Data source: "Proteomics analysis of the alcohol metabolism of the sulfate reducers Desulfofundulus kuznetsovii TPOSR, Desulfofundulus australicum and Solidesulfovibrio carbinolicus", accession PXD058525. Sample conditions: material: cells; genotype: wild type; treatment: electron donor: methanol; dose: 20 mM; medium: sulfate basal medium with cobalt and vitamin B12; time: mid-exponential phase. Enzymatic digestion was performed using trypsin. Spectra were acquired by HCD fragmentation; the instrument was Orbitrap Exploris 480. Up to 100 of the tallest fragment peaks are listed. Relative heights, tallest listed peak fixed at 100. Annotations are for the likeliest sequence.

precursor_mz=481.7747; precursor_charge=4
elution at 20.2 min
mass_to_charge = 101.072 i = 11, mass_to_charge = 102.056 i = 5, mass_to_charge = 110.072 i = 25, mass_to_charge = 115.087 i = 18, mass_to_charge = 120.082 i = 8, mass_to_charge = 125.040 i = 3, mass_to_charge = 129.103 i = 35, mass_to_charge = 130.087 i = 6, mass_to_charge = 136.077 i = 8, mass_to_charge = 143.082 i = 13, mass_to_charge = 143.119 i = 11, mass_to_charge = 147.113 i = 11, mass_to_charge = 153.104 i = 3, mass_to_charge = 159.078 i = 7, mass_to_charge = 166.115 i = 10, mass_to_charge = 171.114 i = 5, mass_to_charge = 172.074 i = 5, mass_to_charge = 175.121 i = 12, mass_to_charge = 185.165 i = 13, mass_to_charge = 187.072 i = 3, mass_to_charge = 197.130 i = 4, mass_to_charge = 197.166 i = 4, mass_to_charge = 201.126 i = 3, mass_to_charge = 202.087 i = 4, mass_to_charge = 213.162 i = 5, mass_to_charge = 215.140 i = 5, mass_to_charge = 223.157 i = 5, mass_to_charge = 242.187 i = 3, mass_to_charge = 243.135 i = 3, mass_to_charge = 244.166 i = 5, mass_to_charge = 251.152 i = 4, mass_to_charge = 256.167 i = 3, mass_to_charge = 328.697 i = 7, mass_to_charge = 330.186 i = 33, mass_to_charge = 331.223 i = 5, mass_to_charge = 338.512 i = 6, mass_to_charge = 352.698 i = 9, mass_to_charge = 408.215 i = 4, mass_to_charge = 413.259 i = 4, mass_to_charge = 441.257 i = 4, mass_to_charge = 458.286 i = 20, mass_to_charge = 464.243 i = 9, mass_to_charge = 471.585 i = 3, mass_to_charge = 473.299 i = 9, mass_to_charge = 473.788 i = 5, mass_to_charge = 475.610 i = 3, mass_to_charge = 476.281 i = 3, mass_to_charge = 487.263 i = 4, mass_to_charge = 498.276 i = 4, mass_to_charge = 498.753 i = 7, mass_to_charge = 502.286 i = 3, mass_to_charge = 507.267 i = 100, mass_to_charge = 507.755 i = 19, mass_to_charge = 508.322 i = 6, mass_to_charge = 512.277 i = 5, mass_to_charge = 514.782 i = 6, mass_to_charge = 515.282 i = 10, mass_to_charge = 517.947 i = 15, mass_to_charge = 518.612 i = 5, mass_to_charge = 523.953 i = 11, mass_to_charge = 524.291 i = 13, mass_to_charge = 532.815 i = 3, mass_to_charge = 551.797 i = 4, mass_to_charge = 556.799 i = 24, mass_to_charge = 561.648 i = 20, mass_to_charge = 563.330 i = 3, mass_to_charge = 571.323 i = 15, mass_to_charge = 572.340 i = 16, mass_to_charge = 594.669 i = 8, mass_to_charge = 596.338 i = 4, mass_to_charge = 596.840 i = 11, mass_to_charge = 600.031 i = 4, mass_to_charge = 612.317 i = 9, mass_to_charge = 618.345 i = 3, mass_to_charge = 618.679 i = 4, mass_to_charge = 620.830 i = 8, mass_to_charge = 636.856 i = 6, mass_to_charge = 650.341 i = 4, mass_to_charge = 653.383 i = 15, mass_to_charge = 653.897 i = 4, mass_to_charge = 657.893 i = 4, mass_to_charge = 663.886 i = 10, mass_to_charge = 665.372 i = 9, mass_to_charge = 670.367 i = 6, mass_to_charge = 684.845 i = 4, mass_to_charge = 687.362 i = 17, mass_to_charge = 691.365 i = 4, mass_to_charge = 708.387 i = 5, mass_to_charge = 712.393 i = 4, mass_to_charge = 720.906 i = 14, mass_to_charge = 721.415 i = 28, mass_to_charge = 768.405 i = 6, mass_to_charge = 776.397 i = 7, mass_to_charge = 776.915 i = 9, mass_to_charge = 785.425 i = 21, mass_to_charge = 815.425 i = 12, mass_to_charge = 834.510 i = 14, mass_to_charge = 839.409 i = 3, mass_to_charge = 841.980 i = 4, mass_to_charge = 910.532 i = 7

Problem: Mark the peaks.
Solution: 175.12: y1 +R, 331.22: y2 +R, 166.12: y2++, 785.43: y6, 514.78: y9++ +TAA, 571.32: y10++ +I, 663.89: y12++ +GK, 720.91: y13++ +N, 523.95: y14+++ +E, 841.98: y15++ +I, 561.65: y15+++, 594.67: y16+++ +V, 618.35: y17+++ +A, 143.08: b2 +AA, 670.37: y5-H2O, 768.41: y6-NH3, 712.39: y13-NH3++, 776.92: y14-NH3++, 115.09: a2, 102.06: immonium E, 524.29: y14+++ isotope, 618.68: y17+++ isotope

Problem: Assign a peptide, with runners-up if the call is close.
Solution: AAVIENGKITAAPELDRR (confidence 0.99)

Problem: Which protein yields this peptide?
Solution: FMN-binding glutamate synthase family protein (C3Y92_08075, A0A4P6HPT4, Solidesulfovibrio carbinolicus), residues 159 to 176.

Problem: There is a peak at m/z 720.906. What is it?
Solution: At m/z 720.906 the ion is y13++, which denotes the last 13 residues (NGKITAAPELDRR), charge 2+.

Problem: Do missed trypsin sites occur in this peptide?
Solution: Count: 2. Location: after K8 and R17.